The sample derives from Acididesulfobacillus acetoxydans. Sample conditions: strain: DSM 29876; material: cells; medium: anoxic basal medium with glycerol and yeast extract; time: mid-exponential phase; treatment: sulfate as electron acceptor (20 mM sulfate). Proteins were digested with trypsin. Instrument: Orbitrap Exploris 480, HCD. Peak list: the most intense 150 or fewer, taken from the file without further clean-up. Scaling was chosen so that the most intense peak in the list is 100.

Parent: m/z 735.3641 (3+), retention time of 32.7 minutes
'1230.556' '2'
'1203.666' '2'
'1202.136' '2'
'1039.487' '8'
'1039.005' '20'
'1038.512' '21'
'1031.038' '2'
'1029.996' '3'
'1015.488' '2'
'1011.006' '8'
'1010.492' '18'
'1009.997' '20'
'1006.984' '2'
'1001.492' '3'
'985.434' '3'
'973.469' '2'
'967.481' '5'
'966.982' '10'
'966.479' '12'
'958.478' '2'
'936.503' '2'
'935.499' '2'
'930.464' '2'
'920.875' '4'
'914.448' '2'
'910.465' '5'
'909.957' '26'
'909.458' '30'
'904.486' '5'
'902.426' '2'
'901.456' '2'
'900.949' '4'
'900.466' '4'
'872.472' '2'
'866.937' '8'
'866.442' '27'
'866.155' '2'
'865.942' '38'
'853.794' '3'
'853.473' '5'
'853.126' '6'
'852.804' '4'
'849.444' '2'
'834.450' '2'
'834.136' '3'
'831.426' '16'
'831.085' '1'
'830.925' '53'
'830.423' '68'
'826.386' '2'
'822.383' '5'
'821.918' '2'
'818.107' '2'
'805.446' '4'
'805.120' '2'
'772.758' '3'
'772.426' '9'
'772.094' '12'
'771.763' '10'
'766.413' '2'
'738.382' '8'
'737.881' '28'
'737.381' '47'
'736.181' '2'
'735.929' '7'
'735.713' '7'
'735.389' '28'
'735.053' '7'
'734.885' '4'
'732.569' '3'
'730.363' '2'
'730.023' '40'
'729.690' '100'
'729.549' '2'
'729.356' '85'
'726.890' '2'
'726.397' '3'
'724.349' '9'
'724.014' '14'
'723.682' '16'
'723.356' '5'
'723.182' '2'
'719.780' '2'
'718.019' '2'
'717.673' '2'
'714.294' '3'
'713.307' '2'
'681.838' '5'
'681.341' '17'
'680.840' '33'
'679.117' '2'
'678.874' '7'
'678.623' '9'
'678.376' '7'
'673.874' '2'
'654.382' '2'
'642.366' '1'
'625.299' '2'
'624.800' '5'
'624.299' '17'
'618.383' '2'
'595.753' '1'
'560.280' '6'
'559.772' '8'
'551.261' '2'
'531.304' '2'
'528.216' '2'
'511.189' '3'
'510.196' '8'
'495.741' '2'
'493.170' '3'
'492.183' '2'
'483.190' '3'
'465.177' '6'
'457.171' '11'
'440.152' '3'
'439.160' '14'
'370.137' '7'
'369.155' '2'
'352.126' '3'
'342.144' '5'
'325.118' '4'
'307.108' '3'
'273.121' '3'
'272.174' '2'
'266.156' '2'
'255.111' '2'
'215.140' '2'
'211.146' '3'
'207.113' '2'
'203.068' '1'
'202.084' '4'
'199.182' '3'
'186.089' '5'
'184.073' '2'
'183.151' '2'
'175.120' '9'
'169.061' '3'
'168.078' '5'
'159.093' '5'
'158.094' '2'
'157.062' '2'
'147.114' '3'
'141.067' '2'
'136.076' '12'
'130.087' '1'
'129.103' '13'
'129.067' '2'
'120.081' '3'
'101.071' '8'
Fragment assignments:
101.071  a1
158.094  a2
159.093  Imm-W
168.078  b2-H2O
169.061  b2-NH3
175.120  y1
184.073  int SN-H2O
186.089  b2
202.084  int SN
255.111  b3-H2O
266.156  y4²⁺
273.121  b3
369.155  b4-H2O
370.137  b4-NH3
457.171  b5-NH3
495.741  y8²⁺
531.304  y4
551.261  y9-NH3²⁺
559.772  y9²⁺
624.299  y10²⁺
624.800  y10²⁺ M+1
625.299  y10²⁺ M+2
680.840  y11²⁺
681.341  y11²⁺ M+1
681.838  y11²⁺ M+2
713.307  b7-H2O
714.294  b7-NH3
729.356  parent-H2O³⁺
729.690  parent-H2O³⁺ M+1
730.023  parent-H2O³⁺ M+2
730.363  parent-H2O³⁺ M+3
737.381  y12²⁺
737.881  y12²⁺ M+1
738.382  y12²⁺ M+2
826.386  b8-H2O
830.423  y13²⁺
830.925  y13²⁺ M+1
831.426  y13²⁺ M+2
865.942  y14²⁺
866.442  y14²⁺ M+1
866.937  y14²⁺ M+2
900.949  y15-NH3²⁺
901.456  y15-NH3²⁺ M+1
902.426  y7-NH3
909.458  y15²⁺
909.957  y15²⁺ M+1
910.465  y15²⁺ M+2
966.479  y16²⁺
966.982  y16²⁺ M+1
967.481  y16²⁺ M+2
1001.492  y17-NH3²⁺
1009.997  y17²⁺
1010.492  y17²⁺ M+1
1015.488  b18²⁺
1029.996  y18-NH3²⁺
1038.512  y18²⁺
1039.005  y18²⁺ M+1
1230.556  y10-NH3
Candidate: QGSNSAWLLEQAMQEARER
How sure: almost certain
Chemical formula: C91H146N30O32S; Share of listed intensity explained: 69%; Backbone bonds with an ion: 13 of 18; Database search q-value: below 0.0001; From protein: Multimeric flavodoxin WrbA (DEACI_2488, A0A8S0W8F9); Organism: Acididesulfobacillus acetoxydans; Order taken from the database: A12-E15, A16-E18